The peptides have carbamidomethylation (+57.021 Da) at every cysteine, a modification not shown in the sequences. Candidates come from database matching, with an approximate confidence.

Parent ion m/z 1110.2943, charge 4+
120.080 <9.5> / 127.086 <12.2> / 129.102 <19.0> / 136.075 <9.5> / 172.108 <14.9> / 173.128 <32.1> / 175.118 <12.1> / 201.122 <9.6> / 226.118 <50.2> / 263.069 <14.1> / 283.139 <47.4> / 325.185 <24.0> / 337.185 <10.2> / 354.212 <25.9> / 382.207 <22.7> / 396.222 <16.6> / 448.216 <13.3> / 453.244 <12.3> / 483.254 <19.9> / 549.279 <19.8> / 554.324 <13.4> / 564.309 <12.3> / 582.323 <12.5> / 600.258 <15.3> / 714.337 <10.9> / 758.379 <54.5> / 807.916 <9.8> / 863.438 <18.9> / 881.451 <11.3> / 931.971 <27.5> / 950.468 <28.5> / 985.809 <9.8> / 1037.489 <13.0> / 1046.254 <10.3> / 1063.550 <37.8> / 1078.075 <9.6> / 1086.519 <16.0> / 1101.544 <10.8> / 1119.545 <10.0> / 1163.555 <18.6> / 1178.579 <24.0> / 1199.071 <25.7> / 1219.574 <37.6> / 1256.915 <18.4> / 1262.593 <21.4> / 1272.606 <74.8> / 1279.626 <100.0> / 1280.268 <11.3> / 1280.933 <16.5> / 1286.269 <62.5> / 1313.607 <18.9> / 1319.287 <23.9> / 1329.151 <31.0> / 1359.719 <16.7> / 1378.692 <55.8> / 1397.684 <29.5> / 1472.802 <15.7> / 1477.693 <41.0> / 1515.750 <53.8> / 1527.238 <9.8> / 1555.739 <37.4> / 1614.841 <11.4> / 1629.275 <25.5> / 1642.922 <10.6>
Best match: SLGPQVAEGENVFGVCHIFASFNDTFVHVTDLSGKETICR, 0.99
PTMs: only the fixed ones
Precursor mass error: +7.3 ppm
Share of listed intensity explained: 80%
Bond coverage: 27 of 39
Taxon: Homo sapiens
Explained peaks:
| m/z | ion |
|---|---|
| 120.080 | immonium F |
| 173.128 | a2 |
| 175.118 | y1 |
| 201.122 | b2 |
| 226.118 | internal PQ |
| 283.139 | internal GPQ |
| 325.185 | internal PQV |
| 337.185 | b4-H2O |
| 382.207 | internal GPQV |
| 396.222 | internal LGPQ |
| 483.254 | b5 |
| 549.279 | y4 |
| 554.324 | a6 |
| 564.309 | b6-H2O |
| 582.323 | b6 |
| 758.379 | y13 2+ |
| 807.916 | y14 2+ |
| 863.438 | y7 |
| 881.451 | y15 2+ |
| 931.971 | y16 2+ |
| 950.468 | y8 |
| 1037.489 | y27 3+ |
| 1063.550 | y9 |
| 1086.519 | y28 3+ |
| 1119.545 | y29 3+ |
| 1163.555 | y20 2+ |
| 1178.579 | y10 |
| 1199.071 | y21 2+ |
| 1219.574 | y32 3+ |
| 1262.593 | y33 3+ |
| 1272.606 | y22 2+ |
| 1279.626 | y11 |
| 1286.269 | y34 3+ |
| 1319.287 | y35 3+ |
| 1329.151 | y23 2+ |
| 1378.692 | y12 |
| 1397.684 | y24 2+ |
| 1477.693 | y25 2+ |
| 1515.750 | y13 |
| 1527.238 | y26 2+ |
| 1555.739 | y27 2+ |
| 1629.275 | y28 2+ |

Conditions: Material from Homo sapiens was analysed. The data were collected using HCD fragmentation.